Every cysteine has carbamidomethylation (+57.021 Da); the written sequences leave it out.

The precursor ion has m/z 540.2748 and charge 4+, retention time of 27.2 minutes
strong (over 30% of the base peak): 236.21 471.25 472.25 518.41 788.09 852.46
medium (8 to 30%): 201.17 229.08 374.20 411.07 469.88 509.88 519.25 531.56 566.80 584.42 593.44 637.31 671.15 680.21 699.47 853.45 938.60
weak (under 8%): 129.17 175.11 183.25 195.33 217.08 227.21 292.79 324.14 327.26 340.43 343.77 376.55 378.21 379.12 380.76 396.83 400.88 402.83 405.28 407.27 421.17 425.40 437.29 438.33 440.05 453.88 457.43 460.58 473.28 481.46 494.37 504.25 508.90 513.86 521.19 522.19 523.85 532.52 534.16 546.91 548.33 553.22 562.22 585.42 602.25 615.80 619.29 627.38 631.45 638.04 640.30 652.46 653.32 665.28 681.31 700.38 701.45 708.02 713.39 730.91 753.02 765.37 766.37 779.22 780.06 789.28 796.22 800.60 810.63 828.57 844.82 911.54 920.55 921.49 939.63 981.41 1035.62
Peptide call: KPKGDGPEEPPPETDLPAQR - 99%
Monoisotopic mass: 2157.0702 Da
Explained intensity: 48%
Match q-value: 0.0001
Fragment ions:
y4+: 471.25
b10++: 518.41
y4+ isotope: 472.25
b15++: 788.09
y4++: 236.21
b9++: 469.88
b13++ or b7+: 680.21
b9+: 938.60
y5+: 584.42
y3+: 374.20
b11++: 566.80
y6+: 699.47
b4+: 411.07
y1+: 175.11
b10+: 1035.62
b9+ isotope: 939.63
y6+ isotope: 700.38
y5+ isotope: 585.42

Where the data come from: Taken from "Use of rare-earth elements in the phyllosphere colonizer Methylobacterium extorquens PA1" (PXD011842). The sample derives from Methylorubrum extorquens PA1. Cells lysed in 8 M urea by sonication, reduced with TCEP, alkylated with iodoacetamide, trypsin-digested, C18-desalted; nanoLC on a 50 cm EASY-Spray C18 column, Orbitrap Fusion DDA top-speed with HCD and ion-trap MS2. Proteolysis: trypsin. Tandem mass spectra were obtained on Orbitrap Fusion by means of HCD fragmentation. Fragment m/z values are accurate only to about 0.5.